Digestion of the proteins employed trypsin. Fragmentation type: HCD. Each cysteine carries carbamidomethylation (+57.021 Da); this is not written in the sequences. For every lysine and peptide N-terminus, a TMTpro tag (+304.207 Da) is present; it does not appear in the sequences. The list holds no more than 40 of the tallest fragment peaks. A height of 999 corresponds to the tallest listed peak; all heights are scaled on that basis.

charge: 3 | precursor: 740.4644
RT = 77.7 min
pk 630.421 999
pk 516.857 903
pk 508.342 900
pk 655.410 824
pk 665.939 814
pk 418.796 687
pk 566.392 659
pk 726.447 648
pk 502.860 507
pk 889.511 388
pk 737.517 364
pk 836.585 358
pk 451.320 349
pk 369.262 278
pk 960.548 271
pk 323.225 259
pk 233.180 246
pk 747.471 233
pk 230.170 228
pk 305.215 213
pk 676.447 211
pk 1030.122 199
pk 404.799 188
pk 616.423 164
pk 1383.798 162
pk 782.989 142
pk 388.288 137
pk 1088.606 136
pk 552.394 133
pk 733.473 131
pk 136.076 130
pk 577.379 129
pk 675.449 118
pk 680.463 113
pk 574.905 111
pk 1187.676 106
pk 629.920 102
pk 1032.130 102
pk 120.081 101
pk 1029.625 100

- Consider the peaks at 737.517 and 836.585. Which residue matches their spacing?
  Observed difference: 99.068. Matching residue: valine (V). Residue mass: 99.068.

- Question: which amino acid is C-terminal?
  K, lysine.

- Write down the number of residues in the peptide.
  12 residues long.

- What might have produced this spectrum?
  1) KVPVVQAYAFGK 0.99

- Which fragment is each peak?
  120.081 -> F immonium | 136.076 -> Y immonium | 305.215 -> tag ion | 369.262 -> b1++ | 418.796 -> b2++ | 451.320 -> y1 | 508.342 -> y2 | 516.857 -> b4++ | 566.392 -> b5++ | 630.421 -> b6++ | 655.410 -> y3 | 665.939 -> b7++ | 726.447 -> y4 | 737.517 -> b1 | 747.471 -> b8++ | 782.989 -> b9++ | 836.585 -> b2 | 889.511 -> y5 | 960.548 -> y6 | 1088.606 -> y7 | 1187.676 -> y8 | 1383.798 -> y10

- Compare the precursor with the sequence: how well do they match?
  Calculated m/z 740.4626 implies an error of +2.4 ppm.